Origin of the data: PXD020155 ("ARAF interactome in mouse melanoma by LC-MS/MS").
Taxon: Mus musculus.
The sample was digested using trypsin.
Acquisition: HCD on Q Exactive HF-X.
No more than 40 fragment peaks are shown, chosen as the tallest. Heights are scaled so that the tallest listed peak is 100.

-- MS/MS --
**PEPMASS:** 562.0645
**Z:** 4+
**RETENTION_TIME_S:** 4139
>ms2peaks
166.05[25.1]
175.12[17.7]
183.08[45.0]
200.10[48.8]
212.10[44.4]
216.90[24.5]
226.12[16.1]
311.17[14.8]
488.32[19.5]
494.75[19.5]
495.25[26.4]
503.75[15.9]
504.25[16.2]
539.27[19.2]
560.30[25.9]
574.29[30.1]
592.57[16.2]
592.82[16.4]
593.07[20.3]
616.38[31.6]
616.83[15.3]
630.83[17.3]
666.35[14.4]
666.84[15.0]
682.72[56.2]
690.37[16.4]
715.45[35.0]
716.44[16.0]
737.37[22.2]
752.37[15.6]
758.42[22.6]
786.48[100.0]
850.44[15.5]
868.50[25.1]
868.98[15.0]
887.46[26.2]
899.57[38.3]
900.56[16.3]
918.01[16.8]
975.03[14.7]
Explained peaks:
175.12 → y1 +R
488.32 → y4 +SLI
616.38 → y5 +Q
715.45 → y6 +V
786.48 → y7 +A
899.57 → y8 +L
690.37 → y12^2
868.50 → y15^2 +DKL
918.01 → y16^2 +V
975.03 → y17^2 +N
682.72 → y18^3 +P
200.10 → b2 +AQ
183.08 → b2-NH3
539.27 → b10-NH3^2
212.10 → int. PN
226.12 → int. QP
311.17 → int. PNV
Possible sequences: {"AQPNVDKLVEDHLAVQSLIR": "confident"}
Matched intensity: 56% | Bonds covered: 11 of 19 | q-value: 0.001 | Species: Mus musculus | Peptide ends: one end was not made by the enzyme | Residues whose order the peaks leave open: A1-Q2, D6-L8, V9-H12, S17-I19